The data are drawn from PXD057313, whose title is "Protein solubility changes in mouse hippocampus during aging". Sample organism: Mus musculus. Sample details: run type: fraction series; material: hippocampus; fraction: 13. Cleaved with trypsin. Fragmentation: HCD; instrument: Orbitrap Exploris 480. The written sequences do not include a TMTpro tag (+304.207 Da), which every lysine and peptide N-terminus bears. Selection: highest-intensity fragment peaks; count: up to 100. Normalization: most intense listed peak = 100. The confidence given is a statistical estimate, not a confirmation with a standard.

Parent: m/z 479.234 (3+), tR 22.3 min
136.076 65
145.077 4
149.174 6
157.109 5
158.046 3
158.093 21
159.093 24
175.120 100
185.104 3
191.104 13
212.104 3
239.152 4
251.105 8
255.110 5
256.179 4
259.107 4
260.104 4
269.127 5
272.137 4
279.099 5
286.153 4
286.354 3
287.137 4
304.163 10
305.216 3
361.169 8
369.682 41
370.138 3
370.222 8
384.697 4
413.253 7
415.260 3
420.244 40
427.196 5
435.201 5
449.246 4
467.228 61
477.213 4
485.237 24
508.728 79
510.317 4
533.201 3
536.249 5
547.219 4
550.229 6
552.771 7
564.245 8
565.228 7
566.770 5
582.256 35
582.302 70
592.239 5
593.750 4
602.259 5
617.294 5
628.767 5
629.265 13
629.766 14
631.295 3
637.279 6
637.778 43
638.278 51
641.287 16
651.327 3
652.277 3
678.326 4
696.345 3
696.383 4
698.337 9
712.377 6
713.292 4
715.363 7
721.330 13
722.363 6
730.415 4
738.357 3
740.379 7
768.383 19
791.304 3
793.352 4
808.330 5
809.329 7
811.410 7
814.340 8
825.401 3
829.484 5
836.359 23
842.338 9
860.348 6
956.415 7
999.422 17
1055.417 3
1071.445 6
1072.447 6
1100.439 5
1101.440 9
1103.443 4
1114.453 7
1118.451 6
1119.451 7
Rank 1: DYDRDYER - very strong
Modified residues: only the fixed ones | Calculated monoisotopic mass: 1434.6700 Da | Intensity explained: 52% | Bond coverage: 7 of 7 | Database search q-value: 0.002 | Protein match: Tight junction protein 2 (Tjp2, Q9Z0U1) | Protein's organism: Mus musculus | Precursor neutral mass: 1434.680 Da
Peak labels: immonium Y (136.076); y1-H2O (157.109); y1-NH3 (158.093); y1 (175.120); int YD-CO (251.105); int DR (272.137); int YD (279.099); y2-H2O (286.153); y2-NH3 (287.137); y2 (304.163); whole tag (305.216); y5-NH3^2+ (361.169); y5^2+ (369.682); b1 (420.244); y6^2+ (427.196); int YDR (435.201); y3 (467.228); b5^2+ (485.237); y7^2+ (508.728); int YDRD (550.229); y4-H2O (564.245); y4-NH3 (565.228); b6^2+ (566.770); y4 (582.256); b7^2+ (631.295); b3 (698.337); y5-NH3 (721.330); y5 (738.357); y6-NH3 (836.359); y7-NH3 (999.422)